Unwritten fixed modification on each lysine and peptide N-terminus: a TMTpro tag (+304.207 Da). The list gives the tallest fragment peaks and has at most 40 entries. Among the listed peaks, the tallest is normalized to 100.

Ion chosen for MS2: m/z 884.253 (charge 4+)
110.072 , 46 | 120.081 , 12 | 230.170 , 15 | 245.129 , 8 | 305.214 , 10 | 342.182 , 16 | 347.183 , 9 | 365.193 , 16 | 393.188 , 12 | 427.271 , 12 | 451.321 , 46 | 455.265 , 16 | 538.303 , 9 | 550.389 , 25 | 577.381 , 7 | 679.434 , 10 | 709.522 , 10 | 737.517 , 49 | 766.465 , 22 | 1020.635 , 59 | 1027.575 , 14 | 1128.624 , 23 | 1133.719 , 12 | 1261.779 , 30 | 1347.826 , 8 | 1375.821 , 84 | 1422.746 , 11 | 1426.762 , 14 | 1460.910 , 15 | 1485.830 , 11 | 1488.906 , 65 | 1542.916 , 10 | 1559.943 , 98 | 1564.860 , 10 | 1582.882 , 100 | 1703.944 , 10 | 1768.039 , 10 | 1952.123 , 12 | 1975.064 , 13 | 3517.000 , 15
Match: KPADLQNLAPGTHPPFITFNSEVK [confident]
Modifications: only the fixed ones
Molecular formula: C144[13C]21H260N34[15N]6O44
From protein: Chloride intracellular channel protein 4 (CLIC4, Q9Y696)
Residues: 62-85
Observed mass: 3532.983 Da
What each peak is:
110.072 , 46 = imm(H) | 120.081 , 12 = imm(F) | 230.170 , 15 = n/a | 245.129 , 8 = internal PF | 305.214 , 10 = whole tag | 342.182 , 16 = internal PPF | 347.183 , 9 = n/a | 365.193 , 16 = n/a | 393.188 , 12 = internal PGTH | 427.271 , 12 = n/a | 451.321 , 46 = y1 | 455.265 , 16 = internal PPFI | 538.303 , 9 = n/a | 550.389 , 25 = y2 | 577.381 , 7 = n/a | 679.434 , 10 = y3 | 709.522 , 10 = a1 | 737.517 , 49 = b1 | 766.465 , 22 = y4 | 1020.635 , 59 = b4 | 1027.575 , 14 = y6 | 1128.624 , 23 = y7 | 1133.719 , 12 = b5 | 1261.779 , 30 = b6 | 1347.826 , 8 = a7 | 1375.821 , 84 = b7 | 1422.746 , 11 = n/a | 1426.762 , 14 = n/a | 1460.910 , 15 = a8 | 1485.830 , 11 = y10 | 1488.906 , 65 = b8 | 1542.916 , 10 = b9-NH3 | 1559.943 , 98 = b9 | 1564.860 , 10 = y11-H2O | 1582.882 , 100 = y11 | 1703.944 , 10 = n/a | 1768.039 , 10 = n/a | 1952.123 , 12 = b13 | 1975.064 , 13 = y15 | 3517.000 , 15 = n/a

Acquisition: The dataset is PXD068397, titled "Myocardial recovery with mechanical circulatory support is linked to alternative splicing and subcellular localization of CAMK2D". The sample under study is from Homo sapiens. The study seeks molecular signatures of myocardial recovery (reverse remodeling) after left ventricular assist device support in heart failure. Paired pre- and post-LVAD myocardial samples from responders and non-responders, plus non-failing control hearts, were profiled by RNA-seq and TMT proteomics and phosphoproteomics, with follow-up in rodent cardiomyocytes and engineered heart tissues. Proteins were digested with trypsin. The measurements were made on Q Exactive HF-X. Fragment peaks have been charge-reduced to 1+ wherever their charge could be determined.